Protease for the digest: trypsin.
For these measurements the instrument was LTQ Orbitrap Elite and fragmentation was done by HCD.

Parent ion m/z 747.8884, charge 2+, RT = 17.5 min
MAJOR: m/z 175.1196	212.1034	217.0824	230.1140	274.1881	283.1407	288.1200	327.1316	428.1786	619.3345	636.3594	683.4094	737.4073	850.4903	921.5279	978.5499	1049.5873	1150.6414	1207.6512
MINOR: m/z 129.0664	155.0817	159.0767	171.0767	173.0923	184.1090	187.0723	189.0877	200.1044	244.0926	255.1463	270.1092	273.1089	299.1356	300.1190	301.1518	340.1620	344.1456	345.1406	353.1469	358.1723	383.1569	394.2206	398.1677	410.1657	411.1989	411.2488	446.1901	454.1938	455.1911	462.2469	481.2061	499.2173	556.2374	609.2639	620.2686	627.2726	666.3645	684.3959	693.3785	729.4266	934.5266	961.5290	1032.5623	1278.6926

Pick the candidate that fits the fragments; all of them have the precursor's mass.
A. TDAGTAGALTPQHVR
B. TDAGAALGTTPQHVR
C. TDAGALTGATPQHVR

A = TDAGTAGALTPQHVR. b and y ions matched to peaks: 16 for A, 11 for B and 11 for C.

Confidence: 0.99
Marked peaks:
ion	m/z
int AG	129.0664
int TA-H2O	155.0817
int GT	159.0767
int TA	173.0923
y1	175.1196
int DA	187.0723
a2	189.0877
int AGA	200.1044
int AGT-H2O	212.1034
b2	217.0824
int AGT	230.1140
int DAG	244.0926
b3-H2O	270.1092
y2	274.1881
b3	288.1200
int AGTA	301.1518
b4-H2O	327.1316
b4	345.1406
y3-NH3	394.2206
y3	411.2488
b5-H2O	428.1786
b5	446.1901
int PQHV	462.2469
b6-H2O	499.2173
b7-H2O	556.2374
y5-NH3	619.3345
b8-H2O	627.2726
y5	636.3594
y6	737.4073
y7	850.4903
y8	921.5279
y9-NH3	961.5290
y9	978.5499
y10-NH3	1032.5623
y10	1049.5873
y11	1150.6414
y12	1207.6512
y13	1278.6926